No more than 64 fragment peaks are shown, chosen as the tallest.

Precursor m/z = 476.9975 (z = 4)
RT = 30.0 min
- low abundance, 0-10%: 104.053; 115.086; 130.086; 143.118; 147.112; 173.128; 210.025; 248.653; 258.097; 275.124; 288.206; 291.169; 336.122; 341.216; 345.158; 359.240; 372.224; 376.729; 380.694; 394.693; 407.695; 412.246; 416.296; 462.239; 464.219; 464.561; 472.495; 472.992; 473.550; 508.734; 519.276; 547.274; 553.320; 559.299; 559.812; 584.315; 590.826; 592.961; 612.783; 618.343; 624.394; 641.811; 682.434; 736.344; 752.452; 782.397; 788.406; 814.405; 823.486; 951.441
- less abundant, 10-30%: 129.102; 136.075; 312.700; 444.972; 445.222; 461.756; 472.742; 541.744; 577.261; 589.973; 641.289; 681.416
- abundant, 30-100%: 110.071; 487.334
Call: HHREEVYMAAGHALRK (99%)
Elemental formula: C82H129N29O22S; Monoisotopic mass: 1903.9588 Da; Error: +1.1 ppm; Bond coverage: 12 of 15; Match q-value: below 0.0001; From protein: Protein phosphatase 1 regulatory subunit 29 (ELFN2, Q5R3F8); Position in protein: 779-794; Measured neutral mass: 1903.961 Da; Residues the ladder does not order: R3-E5, L14-R15
Labelled peaks: immonium M = 104.053, immonium H = 110.071, y1-H2O = 129.102, y1-NH3 = 130.086, immonium Y = 136.075, y1 = 147.112, b2 = 275.124, y5²⁺ = 312.700, b5²⁺ = 345.158, y7²⁺ = 376.729, b6²⁺ = 394.693, y8²⁺ = 412.246, y3 = 416.296, prec-H2O⁴⁺ = 472.495, prec-NH3⁴⁺ = 472.742, prec-NH3⁴⁺ iso1 = 472.992, b12³⁺ = 473.550, y4 = 487.334, b8²⁺ = 541.744, y10²⁺ = 559.299, b9²⁺ = 577.261, y15³⁺ = 589.973, b10²⁺ = 612.783, y5 = 624.394, b11²⁺ = 641.289, y6 = 681.416, y7 = 752.452, y8 = 823.486, b7 = 951.441

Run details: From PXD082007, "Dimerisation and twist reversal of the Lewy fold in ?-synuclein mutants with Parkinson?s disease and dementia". Sampled organism(s): Homo sapiens. Sample conditions: material: brain; extract: sarkosyl-insoluble fraction; clinical group: Parkinson's disease; method: label-free LC-MS/MS, Q Exactive Plus. Digestion of the proteins employed trypsin. Fragment ions were generated by HCD.